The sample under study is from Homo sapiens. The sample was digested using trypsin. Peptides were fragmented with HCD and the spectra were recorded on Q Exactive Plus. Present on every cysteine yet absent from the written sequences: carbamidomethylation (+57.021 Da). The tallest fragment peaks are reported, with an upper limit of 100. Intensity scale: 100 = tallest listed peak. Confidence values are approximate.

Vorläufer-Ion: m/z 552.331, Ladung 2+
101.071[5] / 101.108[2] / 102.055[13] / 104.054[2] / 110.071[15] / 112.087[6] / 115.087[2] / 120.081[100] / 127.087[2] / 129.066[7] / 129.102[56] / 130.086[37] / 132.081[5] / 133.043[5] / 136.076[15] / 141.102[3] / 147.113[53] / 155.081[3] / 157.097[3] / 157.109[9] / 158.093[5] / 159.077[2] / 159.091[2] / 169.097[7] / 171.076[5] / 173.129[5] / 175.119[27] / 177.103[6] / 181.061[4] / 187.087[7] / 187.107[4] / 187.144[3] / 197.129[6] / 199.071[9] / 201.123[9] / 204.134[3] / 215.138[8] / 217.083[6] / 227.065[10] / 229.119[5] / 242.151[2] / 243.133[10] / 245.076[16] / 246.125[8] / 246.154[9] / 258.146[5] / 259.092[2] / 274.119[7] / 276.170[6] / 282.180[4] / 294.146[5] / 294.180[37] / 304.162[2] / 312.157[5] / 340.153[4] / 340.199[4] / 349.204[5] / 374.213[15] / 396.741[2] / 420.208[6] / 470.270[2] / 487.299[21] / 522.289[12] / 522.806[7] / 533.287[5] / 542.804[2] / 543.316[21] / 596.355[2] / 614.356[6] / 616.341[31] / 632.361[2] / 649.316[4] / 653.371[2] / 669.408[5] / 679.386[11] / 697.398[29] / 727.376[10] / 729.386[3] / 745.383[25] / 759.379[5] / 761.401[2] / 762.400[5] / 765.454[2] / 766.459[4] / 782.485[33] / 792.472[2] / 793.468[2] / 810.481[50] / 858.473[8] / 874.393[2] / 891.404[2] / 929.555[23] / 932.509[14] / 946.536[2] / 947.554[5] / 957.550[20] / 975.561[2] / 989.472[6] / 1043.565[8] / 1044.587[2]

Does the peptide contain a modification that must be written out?
No modification to report.

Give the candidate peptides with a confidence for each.
1. RPLTAGTLFK (0.99)

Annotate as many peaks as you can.
y1 +K = 147.113 | y2 +F = 294.180 | y9 = 947.554 | b6 = 596.355 | b7 +T = 697.398 | b7^2 = 349.204 | b8 +L = 810.481 | b9 +F = 957.550 | y1-H2O = 129.102 | y1-NH3 = 130.086 | y2-H2O = 276.170 | b7-H2O = 679.386 | b7-H2O^2 = 340.199 | b8-H2O = 792.472 | b8-H2O^2 = 396.741 | b9-H2O^2 = 470.270 | a8 = 782.485 | a9 = 929.555 | Imm-K = 101.108 | Imm-R-NH3 = 112.087 | Imm-F = 120.081

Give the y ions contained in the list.
y1, y2 and y9.

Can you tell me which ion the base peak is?
m/z 120.081 is assigned as Imm-F, that is, the immonium ion of phenylalanine.